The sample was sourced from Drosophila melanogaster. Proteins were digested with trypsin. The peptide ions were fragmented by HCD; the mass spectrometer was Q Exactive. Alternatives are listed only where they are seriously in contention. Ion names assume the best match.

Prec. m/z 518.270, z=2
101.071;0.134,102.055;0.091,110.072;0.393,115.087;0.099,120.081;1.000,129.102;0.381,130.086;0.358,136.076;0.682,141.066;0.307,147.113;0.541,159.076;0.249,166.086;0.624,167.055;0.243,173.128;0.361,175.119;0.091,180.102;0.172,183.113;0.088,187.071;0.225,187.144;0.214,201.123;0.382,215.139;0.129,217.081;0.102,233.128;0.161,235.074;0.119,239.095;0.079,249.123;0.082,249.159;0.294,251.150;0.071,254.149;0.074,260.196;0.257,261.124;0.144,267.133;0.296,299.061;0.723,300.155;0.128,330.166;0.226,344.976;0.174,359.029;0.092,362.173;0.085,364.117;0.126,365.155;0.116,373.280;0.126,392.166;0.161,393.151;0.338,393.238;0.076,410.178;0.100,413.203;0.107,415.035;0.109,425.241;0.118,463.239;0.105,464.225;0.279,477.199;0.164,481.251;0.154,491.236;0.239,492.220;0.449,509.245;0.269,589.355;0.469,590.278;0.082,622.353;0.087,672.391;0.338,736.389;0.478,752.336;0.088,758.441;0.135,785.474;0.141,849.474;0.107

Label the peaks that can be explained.
147.113 y1, 260.196 y2, 373.280 y3, 589.355 y5, 736.389 y6, 849.474 y7, 425.241 y7^2, 187.071 b2, 300.155 b3, 129.102 y1-H2O, 130.086 y1-NH3, 672.391 y6-CH4SO, 785.474 y7-CH4SO, 159.076 a2, 330.166 int SEL, 364.117 int M(+15.99)SE, 477.199 int IM(+15.99)SE, 102.055 imm(E)

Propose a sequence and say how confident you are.
1. ADIM(+15.99)SELIK (90%)

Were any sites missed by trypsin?
It has none.

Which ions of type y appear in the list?
y1, y2, y3, y5, y6 and y7.

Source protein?
RH03791p (CG4887, Q8SZM4), residues 271 to 279; number of other genes with the same peptide: 1.